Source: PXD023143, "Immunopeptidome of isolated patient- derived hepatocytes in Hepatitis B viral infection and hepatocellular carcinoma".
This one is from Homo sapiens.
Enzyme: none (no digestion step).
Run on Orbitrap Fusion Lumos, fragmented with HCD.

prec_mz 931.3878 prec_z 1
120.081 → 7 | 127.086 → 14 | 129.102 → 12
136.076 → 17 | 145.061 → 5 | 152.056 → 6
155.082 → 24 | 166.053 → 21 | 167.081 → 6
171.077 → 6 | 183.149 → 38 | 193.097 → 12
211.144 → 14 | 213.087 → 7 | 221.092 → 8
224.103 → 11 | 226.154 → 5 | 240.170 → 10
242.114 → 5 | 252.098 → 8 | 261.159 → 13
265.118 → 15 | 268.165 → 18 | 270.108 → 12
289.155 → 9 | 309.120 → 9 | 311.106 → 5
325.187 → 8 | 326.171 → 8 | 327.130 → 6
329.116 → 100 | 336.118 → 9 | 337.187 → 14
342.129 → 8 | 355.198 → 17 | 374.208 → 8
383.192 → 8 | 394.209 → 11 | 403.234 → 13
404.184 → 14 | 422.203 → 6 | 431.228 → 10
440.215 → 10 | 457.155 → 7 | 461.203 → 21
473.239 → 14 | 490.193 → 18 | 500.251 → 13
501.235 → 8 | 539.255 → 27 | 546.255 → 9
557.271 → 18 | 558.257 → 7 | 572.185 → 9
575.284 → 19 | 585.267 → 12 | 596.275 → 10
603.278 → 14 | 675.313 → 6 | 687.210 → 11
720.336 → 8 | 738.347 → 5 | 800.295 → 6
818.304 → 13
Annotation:
y1 +M[+15.9949]: 166.053
y2 +Y: 329.116
y4 +PI: 539.255
y5 +G: 596.275
b2 +GY: 221.092
b3 +D: 336.118
b5 +GP: 490.193
b6 +I: 603.278
y2-CH4SO: 265.118
y2-H2O: 311.106
b6-H2O: 585.267
a2: 193.097
a6: 575.284
int(GPI): 268.165
int(DGP): 270.108
int(PIY): 374.208
int(DGPI): 383.192
int(GPIY): 431.228
imm Y: 136.076
Plausible peptides:
  GYDGPIYM[+15.9949] | 0.99
Modifications: oxidation on M8; Monoisotopic mass: 930.3793 Da; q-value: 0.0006; Protein's organism: Homo sapiens; Observed mass: 930.381 Da; Order not fixed by the main ion series: G1-Y2